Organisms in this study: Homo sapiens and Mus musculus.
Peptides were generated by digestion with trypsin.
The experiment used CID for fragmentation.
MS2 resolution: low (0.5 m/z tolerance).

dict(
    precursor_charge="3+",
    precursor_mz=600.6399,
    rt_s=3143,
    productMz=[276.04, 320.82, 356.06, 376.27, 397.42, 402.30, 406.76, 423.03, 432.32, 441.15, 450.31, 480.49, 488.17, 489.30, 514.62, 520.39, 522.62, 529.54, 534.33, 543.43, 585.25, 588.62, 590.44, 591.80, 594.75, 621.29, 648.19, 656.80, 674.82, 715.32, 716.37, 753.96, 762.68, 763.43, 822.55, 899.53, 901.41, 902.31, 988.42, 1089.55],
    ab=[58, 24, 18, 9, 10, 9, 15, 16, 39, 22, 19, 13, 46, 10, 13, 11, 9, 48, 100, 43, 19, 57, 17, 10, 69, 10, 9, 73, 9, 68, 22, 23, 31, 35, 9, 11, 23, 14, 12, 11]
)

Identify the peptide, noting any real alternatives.
[TMT6plex]-IHC[Carbamidomethyl]ATSWINPDTR
Estimated confidence: 0.99

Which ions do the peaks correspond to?
276.04: y2, 488.17: y4, 715.32: y6, 901.41: y7, 988.42: y8, 1089.55: y9, 320.82: b3²⁺, 356.06: b4²⁺, 406.76: b5²⁺, 899.53: b6, 450.31: b6²⁺, 543.43: b7²⁺, 656.80: b9²⁺, 762.68: b11²⁺, 585.25: y5-NH3, 441.15: b6-H2O²⁺, 534.33: b7-H2O²⁺, 753.96: b11-H2O²⁺, 594.75: precursor-H2O³⁺, 489.30: y4 iso1, 716.37: y6 iso1, 902.31: y7 iso1

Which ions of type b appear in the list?
b3, b4, b5, b6, b7, b9 and b11.

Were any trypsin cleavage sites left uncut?
No missed cleavages.

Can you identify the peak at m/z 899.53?
That's b6 at m/z 899.53, in other words the first 6 residues (IHCATS), charge 1+.

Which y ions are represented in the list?
y2, y4, y6, y7, y8 and y9.